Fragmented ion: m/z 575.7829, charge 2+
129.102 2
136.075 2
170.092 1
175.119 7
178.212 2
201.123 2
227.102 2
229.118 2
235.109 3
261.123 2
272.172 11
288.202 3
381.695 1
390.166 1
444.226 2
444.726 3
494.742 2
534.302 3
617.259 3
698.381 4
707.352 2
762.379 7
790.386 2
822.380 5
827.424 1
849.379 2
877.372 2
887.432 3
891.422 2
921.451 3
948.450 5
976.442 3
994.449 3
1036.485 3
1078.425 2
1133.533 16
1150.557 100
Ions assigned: {"y1": 175.119, "y4": 534.302, "y7": 994.449, "b4": 617.259, "b6": 877.372, "b7": 976.442, "a6": 849.379, "a7": 948.450, "precursor": 1150.557, "immonium Y": 136.075}
Suggested sequence: RNC(cam)WPYVR
Posterior probability: 90%
Formula: C51H75N17O12S; Calculated mass: 1149.5502 Da; Intensity explained: 59%; Backbone bonds with an ion: 4 of 7; Measured neutral mass: 1149.551 Da; Residues the ladder does not order: N2-W4, P5-Y6

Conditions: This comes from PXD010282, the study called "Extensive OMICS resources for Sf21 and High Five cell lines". Species listed for the study: Spodoptera frugiperda and Trichoplusia ni. Recorded for this sample: strain: High Five; material: cells; extract: tryptic peptides, high pH reversed-phase prefractionated; method: MaxQuant Andromeda peak list, HCD FTMS. Digest: trypsin. Charge deconvolution was applied to those fragments whose charge was readable.